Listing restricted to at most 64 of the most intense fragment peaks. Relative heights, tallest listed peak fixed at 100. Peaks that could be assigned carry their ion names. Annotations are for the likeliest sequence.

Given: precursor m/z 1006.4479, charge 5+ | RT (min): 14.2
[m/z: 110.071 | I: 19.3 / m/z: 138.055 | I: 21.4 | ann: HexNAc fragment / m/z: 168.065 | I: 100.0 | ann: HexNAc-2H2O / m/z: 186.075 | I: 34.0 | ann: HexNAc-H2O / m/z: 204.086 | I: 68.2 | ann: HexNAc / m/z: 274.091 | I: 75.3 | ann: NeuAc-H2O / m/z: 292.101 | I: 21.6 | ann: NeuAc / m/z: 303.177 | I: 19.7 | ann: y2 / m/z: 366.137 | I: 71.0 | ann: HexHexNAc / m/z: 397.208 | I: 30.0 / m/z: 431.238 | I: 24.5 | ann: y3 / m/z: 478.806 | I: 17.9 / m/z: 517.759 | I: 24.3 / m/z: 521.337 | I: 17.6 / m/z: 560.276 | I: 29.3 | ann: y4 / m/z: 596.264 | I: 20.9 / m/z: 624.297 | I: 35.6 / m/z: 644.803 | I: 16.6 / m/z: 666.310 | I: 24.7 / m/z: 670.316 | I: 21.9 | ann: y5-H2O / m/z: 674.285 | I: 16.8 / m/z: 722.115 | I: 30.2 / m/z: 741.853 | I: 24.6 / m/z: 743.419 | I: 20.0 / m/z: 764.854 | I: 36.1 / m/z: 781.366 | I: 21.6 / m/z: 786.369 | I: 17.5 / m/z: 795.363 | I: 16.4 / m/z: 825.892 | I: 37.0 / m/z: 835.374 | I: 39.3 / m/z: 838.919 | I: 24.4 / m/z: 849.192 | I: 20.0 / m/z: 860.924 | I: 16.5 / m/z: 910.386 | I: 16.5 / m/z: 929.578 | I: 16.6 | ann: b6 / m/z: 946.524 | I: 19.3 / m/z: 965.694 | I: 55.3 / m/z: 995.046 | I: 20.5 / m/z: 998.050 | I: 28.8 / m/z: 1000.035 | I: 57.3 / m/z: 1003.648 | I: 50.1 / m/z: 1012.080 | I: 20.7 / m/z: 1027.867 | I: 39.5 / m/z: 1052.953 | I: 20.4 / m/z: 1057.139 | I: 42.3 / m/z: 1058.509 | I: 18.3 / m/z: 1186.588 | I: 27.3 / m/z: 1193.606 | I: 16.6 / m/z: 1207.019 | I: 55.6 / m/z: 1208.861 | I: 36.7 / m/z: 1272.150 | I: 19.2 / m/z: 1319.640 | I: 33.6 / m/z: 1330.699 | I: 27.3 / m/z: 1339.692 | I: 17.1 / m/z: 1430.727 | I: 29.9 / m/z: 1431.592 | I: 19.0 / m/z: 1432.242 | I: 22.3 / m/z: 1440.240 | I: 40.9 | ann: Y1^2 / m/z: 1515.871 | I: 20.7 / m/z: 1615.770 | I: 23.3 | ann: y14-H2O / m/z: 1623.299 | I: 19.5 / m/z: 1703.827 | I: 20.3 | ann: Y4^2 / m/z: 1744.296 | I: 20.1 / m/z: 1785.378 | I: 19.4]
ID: [+304.2071]-AQQLLANSTALEEAMLQEQQR, glycosylated (about 2352 Da of glycan, composition uncertain), 90%
Neutral mass: 5027.203 Da

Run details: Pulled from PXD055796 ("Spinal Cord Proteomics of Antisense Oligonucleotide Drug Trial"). The sample was sourced from Homo sapiens. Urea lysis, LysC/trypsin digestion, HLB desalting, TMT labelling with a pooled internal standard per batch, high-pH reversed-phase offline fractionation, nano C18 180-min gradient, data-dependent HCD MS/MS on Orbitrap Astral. Digestion was done with trypsin. Mass spectrometer: Orbitrap Astral. Fragmentation method: HCD.